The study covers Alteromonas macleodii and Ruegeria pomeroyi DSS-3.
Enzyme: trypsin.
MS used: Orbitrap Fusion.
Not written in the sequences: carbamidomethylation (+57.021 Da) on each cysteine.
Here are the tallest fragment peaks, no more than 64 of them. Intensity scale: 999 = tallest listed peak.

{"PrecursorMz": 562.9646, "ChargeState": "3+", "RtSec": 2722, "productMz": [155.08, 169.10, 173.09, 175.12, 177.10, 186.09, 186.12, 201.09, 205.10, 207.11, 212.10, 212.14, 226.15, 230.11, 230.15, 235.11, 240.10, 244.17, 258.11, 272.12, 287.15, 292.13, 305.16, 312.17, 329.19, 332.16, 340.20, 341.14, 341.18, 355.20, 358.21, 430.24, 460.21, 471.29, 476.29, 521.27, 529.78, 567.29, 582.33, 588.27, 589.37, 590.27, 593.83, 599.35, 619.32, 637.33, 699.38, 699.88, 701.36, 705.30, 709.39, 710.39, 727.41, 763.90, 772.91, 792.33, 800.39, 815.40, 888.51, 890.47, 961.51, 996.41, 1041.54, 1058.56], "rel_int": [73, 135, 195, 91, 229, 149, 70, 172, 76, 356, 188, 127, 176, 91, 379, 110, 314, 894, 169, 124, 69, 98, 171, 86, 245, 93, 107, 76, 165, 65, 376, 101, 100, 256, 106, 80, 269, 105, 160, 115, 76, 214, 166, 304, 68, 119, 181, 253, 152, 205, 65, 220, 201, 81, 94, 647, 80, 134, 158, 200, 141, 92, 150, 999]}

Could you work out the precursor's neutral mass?
It comes to 1685.872 Da, via (m/z − 1.00728) × 3.

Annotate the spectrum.
244.17: y2+ | 358.21: y3+ | 471.29: y4+ | 599.35: y5+ | 727.41: y6+ | 890.47: y7+ | 961.51: y8+ | 1058.56: y9+ | 529.78: y9++ | 593.83: y10++ | 772.91: y13++ | 272.12: b3+ | 226.15: y2-H2O+ | 340.20: y3-H2O+ | 341.18: y3-NH3+ | 582.33: y5-NH3+ | 710.39: y6-NH3+ | 1041.54: y9-NH3+ | 521.27: y9-NH3++ | 699.38: y12-H2O++ | 699.88: y12-NH3++ | 763.90: y13-H2O++ | 169.10: int PA | 173.09: int AE-CO | 201.09: int AE | 207.11: int AY-CO | 212.10: int NP | 212.14: int TK-H2O | 230.11: int QT | 230.15: int TK | 235.11: int AY | 240.10: int EQ-H2O | 258.11: int EQ | 292.13: int YQ | 332.16: int PAY | 588.27: int PAYQQ | 701.36: int PAYQQI

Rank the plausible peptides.
#1 AAEQTKPAYQQINPK 0.99

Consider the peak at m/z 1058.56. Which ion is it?
m/z 1058.56 corresponds to y9+, i.e. the last 9 residues (PAYQQINPK), charge 1+.